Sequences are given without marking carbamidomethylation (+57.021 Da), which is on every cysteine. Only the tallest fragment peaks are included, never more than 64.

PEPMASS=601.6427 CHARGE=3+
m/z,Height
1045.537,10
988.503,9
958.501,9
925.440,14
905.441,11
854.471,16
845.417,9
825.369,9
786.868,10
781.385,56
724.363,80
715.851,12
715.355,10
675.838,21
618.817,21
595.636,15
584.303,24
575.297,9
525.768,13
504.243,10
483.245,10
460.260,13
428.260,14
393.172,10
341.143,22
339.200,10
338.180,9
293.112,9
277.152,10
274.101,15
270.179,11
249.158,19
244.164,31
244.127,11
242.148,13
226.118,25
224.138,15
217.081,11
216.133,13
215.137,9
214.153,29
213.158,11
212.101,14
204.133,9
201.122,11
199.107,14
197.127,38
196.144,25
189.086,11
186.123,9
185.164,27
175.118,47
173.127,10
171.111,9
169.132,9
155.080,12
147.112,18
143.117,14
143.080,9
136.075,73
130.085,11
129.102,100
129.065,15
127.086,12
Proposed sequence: QLNPNSVQTFVDRER
Confidence: 99%
Molecular formula: C76H123N25O26
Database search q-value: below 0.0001
Protein match: Uncharacterized protein (PHATRDRAFT_49539, B7GAY5)
Residues: 128-142
Taxon: Phaeodactylum tricornutum
Order not fixed by the main ion series: Q1-L2, S6-V7, Q8-D12, R13-E14
Ions assigned: 724.363 [y12++]; 781.385 [y13++]; 175.118 [y1]; 214.153 [a2]; 618.817 [y10++]; 675.838 [y11++]; 224.138 [b2-H2O]; 595.636 [p-H2O+++]; 525.768 [y8++]; 460.260 [y3]; 242.148 [b2]; 715.851 [y12-NH3++]; 905.441 [y7-NH3]; 483.245 [y12+++]; 715.355 [y12-H2O++]; 338.180 [b3-H2O]

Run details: This one is from Phaeodactylum tricornutum. Sample details: material: cells. Protein digestion was performed with trypsin. Spectra from Q Exactive Plus.